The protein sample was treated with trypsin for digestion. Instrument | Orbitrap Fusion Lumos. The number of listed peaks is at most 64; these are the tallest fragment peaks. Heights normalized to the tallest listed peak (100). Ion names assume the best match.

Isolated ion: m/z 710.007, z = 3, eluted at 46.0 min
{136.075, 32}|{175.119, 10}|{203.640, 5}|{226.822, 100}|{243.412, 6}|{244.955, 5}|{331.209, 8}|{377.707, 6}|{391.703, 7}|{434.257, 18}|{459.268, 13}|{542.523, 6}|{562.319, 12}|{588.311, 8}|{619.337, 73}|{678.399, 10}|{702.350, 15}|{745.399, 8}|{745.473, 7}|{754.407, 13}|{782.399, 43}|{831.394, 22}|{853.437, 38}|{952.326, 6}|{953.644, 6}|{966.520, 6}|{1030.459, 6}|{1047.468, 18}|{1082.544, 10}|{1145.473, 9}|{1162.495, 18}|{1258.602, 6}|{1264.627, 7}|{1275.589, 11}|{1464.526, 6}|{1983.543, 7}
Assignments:
mz,ion
175.119,y1
331.209,y3
459.268,y4
588.311,y5
702.350,y6
831.394,y7
1047.468,y9
1162.495,y10
1275.589,y11
434.257,b1
562.319,b2
619.337,b3
782.399,b4
853.437,b5
966.520,b6
1145.473,y10-NH3
754.407,a4
136.075,immonium Y
First choice: (+304.21)-EQGYALDSEENEQGVR
Conf.: secure
Modifications: a TMTpro tag on the N-terminus; Share of listed intensity explained: 63%; Backbone bonds with an ion: 13 of 15; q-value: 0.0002; Precursor neutral mass: 2126.999 Da